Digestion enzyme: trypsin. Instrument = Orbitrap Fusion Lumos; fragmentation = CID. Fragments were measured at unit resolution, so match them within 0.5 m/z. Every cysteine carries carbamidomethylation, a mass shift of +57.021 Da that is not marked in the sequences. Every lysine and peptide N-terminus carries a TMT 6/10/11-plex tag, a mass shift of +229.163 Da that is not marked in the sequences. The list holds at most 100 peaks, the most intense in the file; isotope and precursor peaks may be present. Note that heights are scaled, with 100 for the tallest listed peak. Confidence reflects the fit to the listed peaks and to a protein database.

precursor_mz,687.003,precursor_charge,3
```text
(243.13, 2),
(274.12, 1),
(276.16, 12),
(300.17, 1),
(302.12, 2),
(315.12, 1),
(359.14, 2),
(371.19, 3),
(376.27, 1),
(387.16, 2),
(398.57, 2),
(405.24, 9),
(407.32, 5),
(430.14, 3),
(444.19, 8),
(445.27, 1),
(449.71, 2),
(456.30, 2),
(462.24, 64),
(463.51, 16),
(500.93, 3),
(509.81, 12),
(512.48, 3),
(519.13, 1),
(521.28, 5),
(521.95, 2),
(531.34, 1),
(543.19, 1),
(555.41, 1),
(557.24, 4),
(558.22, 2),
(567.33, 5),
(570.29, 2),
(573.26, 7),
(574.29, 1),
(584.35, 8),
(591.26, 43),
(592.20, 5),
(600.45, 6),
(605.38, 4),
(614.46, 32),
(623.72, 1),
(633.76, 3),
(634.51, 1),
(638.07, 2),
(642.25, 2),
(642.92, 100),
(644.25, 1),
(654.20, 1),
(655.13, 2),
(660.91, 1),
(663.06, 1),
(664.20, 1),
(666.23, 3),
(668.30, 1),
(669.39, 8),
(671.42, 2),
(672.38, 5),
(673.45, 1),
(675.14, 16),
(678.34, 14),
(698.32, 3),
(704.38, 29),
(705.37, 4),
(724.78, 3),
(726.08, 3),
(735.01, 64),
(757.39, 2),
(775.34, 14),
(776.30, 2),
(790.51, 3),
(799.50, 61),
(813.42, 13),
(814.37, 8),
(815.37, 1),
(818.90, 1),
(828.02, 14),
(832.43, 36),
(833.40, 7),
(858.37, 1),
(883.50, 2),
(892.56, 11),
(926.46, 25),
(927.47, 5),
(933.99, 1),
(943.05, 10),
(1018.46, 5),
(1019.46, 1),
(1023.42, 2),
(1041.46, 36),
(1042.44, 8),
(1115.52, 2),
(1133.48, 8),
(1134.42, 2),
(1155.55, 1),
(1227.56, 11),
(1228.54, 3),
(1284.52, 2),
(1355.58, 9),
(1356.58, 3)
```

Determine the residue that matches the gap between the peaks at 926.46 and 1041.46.
Peak-to-peak difference 115.00; matches aspartate (D), residue mass 115.03.

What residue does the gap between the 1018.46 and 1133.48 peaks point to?
The gap equals 115.02 and corresponds to aspartate (D), which has a residue mass of 115.03.

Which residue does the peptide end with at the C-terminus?
R, that is, arginine.

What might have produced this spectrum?
PENQDIDWGALEGETR 0.98

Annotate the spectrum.
276.16,y2
405.24,y3
444.19,y4-H2O
445.27,y4-H2O 13C
456.30,b2
462.24,y4
509.81,y9 2+
567.33,y10 2+
573.26,y5-H2O
574.29,y5-H2O 13C
591.26,y5
592.20,y5 13C
605.38,b8-H2O 2+
614.46,b8 2+
633.76,b9-H2O 2+
642.92,b9 2+
669.39,b10-H2O 2+
672.38,y12-H2O 2+
678.34,b10 2+
698.32,b4
704.38,y6
705.37,y6 13C
735.01,b11 2+
775.34,y7
776.30,y7 13C
790.51,b12-H2O 2+
799.50,b12 2+
813.42,b5
828.02,b13 2+
832.43,y8
833.40,y8 13C
892.56,b14 2+
926.46,b6
927.47,b6 13C
943.05,b15 2+
1018.46,y9
1019.46,y9 13C
1041.46,b7
1042.44,b7 13C
1133.48,y10
1134.42,y10 13C
1227.56,b8
1284.52,b9
1355.58,b10
1356.58,b10 13C

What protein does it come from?
Plastin-2 (LCP1, P13796), residues 380 to 395.

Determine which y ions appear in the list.
y2, y3, y4, y5, y6, y7, y8, y9 and y10.

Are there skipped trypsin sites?
None were missed.